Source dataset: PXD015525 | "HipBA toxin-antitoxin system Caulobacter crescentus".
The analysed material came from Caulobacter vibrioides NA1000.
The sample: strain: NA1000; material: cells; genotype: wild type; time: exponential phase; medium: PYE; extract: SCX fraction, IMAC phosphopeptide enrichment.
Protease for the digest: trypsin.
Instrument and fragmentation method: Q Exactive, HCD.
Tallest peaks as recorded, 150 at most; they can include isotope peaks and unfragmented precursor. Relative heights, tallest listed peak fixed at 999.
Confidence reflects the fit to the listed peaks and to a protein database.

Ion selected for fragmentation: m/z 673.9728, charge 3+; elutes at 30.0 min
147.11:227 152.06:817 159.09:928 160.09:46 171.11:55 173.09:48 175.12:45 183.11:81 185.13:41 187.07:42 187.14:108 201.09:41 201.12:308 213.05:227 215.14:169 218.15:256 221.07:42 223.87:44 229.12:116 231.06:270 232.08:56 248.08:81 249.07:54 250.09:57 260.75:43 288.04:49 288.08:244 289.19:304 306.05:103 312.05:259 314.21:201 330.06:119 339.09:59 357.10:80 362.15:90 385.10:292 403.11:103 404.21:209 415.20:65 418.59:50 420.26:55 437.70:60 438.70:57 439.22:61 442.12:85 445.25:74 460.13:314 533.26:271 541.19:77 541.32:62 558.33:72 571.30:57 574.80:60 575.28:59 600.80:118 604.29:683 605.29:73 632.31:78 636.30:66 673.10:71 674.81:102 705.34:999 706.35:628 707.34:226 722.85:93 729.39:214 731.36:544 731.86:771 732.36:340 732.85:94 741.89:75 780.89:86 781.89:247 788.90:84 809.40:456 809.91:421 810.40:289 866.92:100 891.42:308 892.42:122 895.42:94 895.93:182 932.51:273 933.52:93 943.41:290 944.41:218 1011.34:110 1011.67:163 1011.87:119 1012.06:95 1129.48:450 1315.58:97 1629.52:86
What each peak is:
y1+: 147.11
y2+: 218.15
y3+: 289.19
y4+: 404.21
y5+: 533.26
y6+: 604.29
y7+: 705.34
y8+: 891.42
y12++: 731.36
y13++: 780.89
y14++: 809.40
y15++: 866.92
y16++: 895.42
b2+: 231.06
b3+: 288.08
b4+: 403.11
b5+: 460.13
b9+: 943.41
b10+: 1129.48
b11+: 1315.58
y2-NH3+: 201.12
y8-NH3++: 437.70
y12-NH3++: 722.85
b2-H2O+: 213.05
b4-H2O+: 385.10
b5-H2O+: 442.12
b6-H2O+: 541.19
int TA: 173.09
int DA: 187.07
int AE: 201.09
int LRDW: 571.30
immonium W: 159.09
immonium W M+1: 160.09
y6+ M+1: 605.29
y7+ M+1: 706.35
y12++ M+1: 731.86
y12++ M+2: 732.36
y12++ M+3: 732.85
y8+ M+1: 892.42
y16++ M+1: 895.93
b9+ M+1: 944.41
Sequence: [Formyl]-SDGDGVLRDWWTAEDAAK [medium, 80%]; alternatively none of these [very low, 20%]
Precursor neutral mass: 2018.897 Da